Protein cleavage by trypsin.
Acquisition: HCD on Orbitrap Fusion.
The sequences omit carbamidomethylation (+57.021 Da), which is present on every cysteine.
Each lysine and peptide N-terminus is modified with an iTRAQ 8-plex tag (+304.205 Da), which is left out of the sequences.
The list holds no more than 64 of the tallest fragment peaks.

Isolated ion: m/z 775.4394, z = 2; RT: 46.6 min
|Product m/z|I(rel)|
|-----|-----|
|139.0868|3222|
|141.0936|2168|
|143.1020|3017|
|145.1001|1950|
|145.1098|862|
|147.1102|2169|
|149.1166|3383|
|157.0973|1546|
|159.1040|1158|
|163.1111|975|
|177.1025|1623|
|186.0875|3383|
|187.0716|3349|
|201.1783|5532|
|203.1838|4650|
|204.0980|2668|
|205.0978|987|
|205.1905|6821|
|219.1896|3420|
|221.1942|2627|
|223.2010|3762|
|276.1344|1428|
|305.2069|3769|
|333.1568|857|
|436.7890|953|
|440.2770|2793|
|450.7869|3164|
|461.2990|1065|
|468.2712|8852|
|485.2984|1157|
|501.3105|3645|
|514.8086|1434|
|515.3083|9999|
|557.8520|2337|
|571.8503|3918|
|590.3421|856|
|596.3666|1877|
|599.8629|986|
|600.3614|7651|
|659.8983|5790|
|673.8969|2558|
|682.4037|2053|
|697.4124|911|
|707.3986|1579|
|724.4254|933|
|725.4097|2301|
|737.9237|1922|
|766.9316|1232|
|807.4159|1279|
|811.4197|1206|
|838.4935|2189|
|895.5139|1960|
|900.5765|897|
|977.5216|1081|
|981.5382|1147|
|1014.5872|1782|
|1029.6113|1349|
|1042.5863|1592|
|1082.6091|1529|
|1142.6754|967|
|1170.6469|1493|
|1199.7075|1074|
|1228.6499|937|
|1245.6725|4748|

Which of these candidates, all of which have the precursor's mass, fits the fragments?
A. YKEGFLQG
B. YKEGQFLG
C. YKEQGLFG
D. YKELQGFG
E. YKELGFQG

Answer: E (YKELGFQG). Matching b and y ions: 7 for A, 5 for B, 5 for C, 6 for D and 10 for E.

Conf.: confident
Fragment annotation: 468.27 is b1; 600.36 is b5²⁺; 571.85 is b4²⁺; 186.09 is y2-H2O; 187.07 is y2-NH3; 440.28 is a1; 204.10 is y2; 673.90 is b6²⁺; 737.92 is b7²⁺; 1082.61 is y7; 1029.61 is b3; 766.93 is precursor-NH3²⁺; 1199.71 is b5; 900.58 is b2